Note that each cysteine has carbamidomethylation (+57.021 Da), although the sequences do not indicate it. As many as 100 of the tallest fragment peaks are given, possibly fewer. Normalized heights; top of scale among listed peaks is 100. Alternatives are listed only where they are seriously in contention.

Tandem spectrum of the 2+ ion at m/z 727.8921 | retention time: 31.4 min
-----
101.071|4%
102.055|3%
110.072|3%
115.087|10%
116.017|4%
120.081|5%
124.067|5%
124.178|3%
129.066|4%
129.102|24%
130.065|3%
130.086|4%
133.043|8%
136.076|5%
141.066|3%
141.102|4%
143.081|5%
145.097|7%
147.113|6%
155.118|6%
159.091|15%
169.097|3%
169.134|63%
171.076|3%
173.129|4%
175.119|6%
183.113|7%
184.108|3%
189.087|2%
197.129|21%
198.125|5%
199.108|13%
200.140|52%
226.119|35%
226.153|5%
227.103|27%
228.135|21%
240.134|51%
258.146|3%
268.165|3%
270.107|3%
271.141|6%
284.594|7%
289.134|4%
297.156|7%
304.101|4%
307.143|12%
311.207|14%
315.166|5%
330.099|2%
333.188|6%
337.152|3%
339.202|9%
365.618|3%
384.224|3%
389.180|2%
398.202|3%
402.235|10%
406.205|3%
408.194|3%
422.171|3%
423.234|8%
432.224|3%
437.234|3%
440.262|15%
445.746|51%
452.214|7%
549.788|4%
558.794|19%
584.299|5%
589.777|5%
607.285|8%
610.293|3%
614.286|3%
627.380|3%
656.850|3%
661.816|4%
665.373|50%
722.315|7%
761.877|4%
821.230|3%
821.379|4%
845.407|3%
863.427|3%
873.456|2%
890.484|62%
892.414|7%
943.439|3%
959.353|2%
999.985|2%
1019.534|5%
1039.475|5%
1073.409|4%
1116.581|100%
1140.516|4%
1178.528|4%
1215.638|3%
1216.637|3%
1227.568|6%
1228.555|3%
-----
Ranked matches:
1. AAPVPEPQPQPPAR	0.99
Modifications: none; Chemical formula: C65H103N19O19; Precursor error: +1.3 ppm; Intensity explained: 61%; Backbone bonds with an ion: 8 of 13; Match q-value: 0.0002; Neutral mass: 1453.770 Da
Identified fragments: 101.071 is imm Q; 102.055 is imm E; 115.087 is a2; 141.102 is int(AP-CO); 143.081 is b2; 169.097 is int(AP); 169.134 is int(PV-CO); 175.119 is y1; 197.129 is int(PV); 198.125 is int(PQ-CO); 199.108 is int(PE-CO); 226.119 is int(PQ); 227.103 is int(PE); 240.134 is b3; 268.165 is int(APV); 311.207 is a4; 339.202 is b4; 423.234 is y4-NH3; 437.234 is y8-NH3^2; 440.262 is y4; 445.746 is y8^2; 452.214 is int(PEPQ); 549.788 is y10-H2O^2; 558.794 is y10^2; 656.850 is y12^2; 665.373 is y6; 873.456 is y8-NH3; 890.484 is y8; 1019.534 is y9; 1116.581 is y10; 1215.638 is y11; 1216.637 is y11 isotope

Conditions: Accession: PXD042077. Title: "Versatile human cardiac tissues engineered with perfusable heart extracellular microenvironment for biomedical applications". The origin of the sample is Sus scrofa domesticus. Experimental condition: material: decellularized heart extracellular matrix hydrogel. Digestion: trypsin. Fragmentation was carried out by HCD, with Q Exactive HF as the instrument.